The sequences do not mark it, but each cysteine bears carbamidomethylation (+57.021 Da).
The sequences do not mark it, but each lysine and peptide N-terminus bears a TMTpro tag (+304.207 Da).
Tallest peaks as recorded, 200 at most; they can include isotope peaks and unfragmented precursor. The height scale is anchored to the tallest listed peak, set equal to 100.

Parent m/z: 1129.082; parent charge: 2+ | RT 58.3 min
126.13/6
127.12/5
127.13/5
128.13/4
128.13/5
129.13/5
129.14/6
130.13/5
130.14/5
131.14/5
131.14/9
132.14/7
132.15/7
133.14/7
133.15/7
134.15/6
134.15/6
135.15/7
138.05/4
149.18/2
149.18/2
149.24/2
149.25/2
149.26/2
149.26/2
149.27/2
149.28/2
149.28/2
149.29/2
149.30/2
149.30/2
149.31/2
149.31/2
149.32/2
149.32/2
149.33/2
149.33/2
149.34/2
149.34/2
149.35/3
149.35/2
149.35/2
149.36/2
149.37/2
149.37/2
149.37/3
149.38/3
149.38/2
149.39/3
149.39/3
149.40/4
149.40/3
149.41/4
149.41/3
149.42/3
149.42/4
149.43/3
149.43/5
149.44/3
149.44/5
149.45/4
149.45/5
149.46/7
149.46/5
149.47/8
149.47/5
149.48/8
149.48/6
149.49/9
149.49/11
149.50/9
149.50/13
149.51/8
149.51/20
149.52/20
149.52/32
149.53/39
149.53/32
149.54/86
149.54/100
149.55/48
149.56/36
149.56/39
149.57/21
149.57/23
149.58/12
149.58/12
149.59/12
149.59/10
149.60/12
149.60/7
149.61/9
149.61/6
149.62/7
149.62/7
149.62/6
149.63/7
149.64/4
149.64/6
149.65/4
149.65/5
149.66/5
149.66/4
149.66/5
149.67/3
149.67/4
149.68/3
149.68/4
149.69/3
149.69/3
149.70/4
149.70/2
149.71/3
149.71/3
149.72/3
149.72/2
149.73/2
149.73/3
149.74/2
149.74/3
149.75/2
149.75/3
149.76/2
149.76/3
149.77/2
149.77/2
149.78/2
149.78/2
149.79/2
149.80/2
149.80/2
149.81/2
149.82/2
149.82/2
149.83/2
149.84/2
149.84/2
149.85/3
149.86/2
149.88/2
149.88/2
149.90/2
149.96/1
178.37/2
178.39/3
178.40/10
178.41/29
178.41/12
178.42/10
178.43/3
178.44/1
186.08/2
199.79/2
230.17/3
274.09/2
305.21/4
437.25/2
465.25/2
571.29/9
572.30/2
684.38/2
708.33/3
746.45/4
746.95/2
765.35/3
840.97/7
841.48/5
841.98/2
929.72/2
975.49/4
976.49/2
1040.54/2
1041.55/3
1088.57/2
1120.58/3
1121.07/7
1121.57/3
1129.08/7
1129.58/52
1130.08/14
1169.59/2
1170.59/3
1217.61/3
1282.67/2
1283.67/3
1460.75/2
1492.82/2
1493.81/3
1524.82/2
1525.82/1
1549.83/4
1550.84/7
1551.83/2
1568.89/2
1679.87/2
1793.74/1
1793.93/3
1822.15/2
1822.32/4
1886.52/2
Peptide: CNEGPILELENLPQNGR (confidence 90%)
Formula: C89[13C]7H158N26[15N]2O32S; Monoisotopic mass: 2256.1493 Da; Explained intensity: 14%; Backbone bonds with an ion: 8 of 16; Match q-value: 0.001; Protein's organism: Homo sapiens; Order not fixed by the main ion series: N2-E3, P5-I6, L9-N11, P13-R17
Assignments:
126.13	tag reporter
127.12	tag reporter
127.13	tag reporter
128.13	tag reporter
128.13	tag reporter
129.13	tag reporter
129.14	tag reporter
130.13	tag reporter
130.14	tag reporter
131.14	tag reporter
131.14	tag reporter
132.14	tag reporter
132.15	tag reporter
133.14	tag reporter
133.15	tag reporter
134.15	tag reporter
134.15	tag reporter
135.15	tag reporter
305.21	cleaved tag
437.25	a1
465.25	b1
571.29	y5
572.30	y5 iso1
684.38	y6
708.33	b3
765.35	b4
975.49	b6
976.49	b6 iso1
1040.54	y9
1041.55	y9 iso1
1088.57	b7
1120.58	p-NH3++
1121.07	p-NH3++ iso1
1121.57	p-NH3++ iso2
1129.08	p++
1169.59	y10
1217.61	b8
1282.67	y11
1283.67	y11 iso1
1492.82	y13
1493.81	y13 iso1
1549.83	y14
1550.84	y14 iso1

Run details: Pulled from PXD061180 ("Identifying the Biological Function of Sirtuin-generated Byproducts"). Source species: Homo sapiens. Experimental condition: strain: HCT116; material: cell lysate; extract: soluble fraction after 48-58 °C heat gradient; multiplexed treatments: water control, O-acetyl-ADP-ribose, ADP-ribose, nicotinamide, NAD, AMP (1 mM each). Proteins were proteolysed with trypsin. The mass spectrometer used was Orbitrap Fusion Lumos, with HCD as the fragmentation method.